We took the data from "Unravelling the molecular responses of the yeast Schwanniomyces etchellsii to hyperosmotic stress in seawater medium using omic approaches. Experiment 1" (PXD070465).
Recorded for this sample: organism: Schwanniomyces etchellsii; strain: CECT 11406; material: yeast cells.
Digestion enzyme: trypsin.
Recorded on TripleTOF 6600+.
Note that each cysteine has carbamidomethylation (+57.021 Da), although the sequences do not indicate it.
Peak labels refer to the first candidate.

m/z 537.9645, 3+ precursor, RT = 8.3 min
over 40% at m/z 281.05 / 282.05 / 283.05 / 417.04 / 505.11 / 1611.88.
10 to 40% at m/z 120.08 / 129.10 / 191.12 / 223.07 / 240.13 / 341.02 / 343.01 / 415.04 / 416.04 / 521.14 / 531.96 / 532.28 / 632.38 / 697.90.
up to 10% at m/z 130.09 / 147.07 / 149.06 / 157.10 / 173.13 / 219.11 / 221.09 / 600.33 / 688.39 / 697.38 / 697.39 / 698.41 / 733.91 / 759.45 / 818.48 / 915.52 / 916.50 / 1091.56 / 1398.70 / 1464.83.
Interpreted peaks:
imm F	120.08
y1-H2O+	129.10
a2+	191.12
b2+	219.11
prec-H2O+++	531.96
b5+	600.33
y12-H2O++	688.39
b6+	697.38
y12++	697.39
y8+	915.52
b10-H2O+	1091.56
y13+	1464.83
prec+	1611.88
Best hit: FAQRPPPSVEEVKK
Confidence: strong
PTMs: none | Error: -3.9 ppm | Intensity explained: 27% | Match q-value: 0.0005 | Observed mass: 1610.872 Da